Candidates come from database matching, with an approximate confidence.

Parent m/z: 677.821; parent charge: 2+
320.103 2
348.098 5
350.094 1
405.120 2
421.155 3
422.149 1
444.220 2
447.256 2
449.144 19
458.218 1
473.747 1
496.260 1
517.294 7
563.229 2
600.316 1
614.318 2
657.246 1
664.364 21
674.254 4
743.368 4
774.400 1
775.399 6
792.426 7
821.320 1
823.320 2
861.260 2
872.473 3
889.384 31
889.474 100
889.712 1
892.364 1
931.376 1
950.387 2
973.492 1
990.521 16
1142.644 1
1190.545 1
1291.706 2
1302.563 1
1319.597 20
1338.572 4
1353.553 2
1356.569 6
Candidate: C[+57.0215]GFTPQFAGLEK
Conf.: 0.90
Modifications: carbamidomethylation on C1 | Molecular formula: C61H91N15O18S | Calculated monoisotopic mass: 1353.6387 Da | Matched intensity: 57% | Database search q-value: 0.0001 | Source protein: Glutathione peroxidase (PDIGIT_LOCUS5398, A0A9W4XPA6) | Protein's organism: Periconia digitata | Stretches of unproven order: C1-F3, A8-K12
Peaks accounted for: 889.474 -> y8, 664.364 -> y6, 990.521 -> y9, 792.426 -> y7, 517.294 -> y5, 775.399 -> y7-NH3, 674.254 -> b6-NH3, 563.229 -> b5, 444.220 -> PQFA internal, 821.320 -> b7-NH3, 973.492 -> y9-NH3, 892.364 -> b8-NH3, 774.400 -> y7-H2O

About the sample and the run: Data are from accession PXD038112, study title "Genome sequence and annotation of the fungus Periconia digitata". Sample from Periconia digitata. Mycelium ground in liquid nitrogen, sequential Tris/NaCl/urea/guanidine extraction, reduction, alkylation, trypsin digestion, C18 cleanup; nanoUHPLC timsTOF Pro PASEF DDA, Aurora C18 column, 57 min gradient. The peptides come from proteins digested with trypsin. Instrument | timsTOF Pro.